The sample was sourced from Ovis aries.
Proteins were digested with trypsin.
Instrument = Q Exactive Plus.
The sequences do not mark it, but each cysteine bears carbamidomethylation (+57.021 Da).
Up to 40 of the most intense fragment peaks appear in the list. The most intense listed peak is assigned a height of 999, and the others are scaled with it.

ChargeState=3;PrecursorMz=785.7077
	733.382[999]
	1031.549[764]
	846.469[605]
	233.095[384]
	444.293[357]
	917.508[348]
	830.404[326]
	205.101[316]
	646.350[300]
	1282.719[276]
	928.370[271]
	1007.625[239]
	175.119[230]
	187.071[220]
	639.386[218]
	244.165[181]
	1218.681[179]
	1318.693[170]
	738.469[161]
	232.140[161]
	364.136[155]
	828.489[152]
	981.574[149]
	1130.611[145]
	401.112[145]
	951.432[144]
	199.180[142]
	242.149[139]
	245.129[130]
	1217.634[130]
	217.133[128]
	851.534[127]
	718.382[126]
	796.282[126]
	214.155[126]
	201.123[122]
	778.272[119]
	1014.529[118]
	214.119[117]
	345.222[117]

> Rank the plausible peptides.
TMMACGGSIQTSVNALSSDVLGR
Match confidence: 99%

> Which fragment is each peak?
175.12 [y1 +R]; 232.14 [y2 +G]; 345.22 [y3 +L]; 444.29 [y4 +V]; 646.35 [y6 +SD]; 733.38 [y7 +S]; 846.47 [y8 +L]; 917.51 [y9 +A]; 1031.55 [y10 +N]; 1130.61 [y11 +V]; 1217.63 [y12 +S]; 1318.69 [y13 +T]; 233.10 [b2 +TM]; 364.14 [b3 +M]; 796.28 [b8]; 1014.53 [y10-17]; 778.27 [b8-18]; 205.10 [a2]; 201.12 [internal SI]; 214.12 [internal VN]; 214.16 [internal IQ-28]; 242.15 [internal IQ]

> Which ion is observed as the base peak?
m/z 733.382 is due to y7, that is, the last 7 residues (SSDVLGR), charge 1+.

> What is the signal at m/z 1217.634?
The annotation at m/z 1217.634 is y12, which stands for the last 12 residues (SVNALSSDVLGR), charge 1+.

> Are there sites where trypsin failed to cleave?
No missed cleavages.

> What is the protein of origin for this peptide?
Chaperonin containing TCP1 subunit 7 (CCT7, A0AC11B8S7), residues 322 to 344.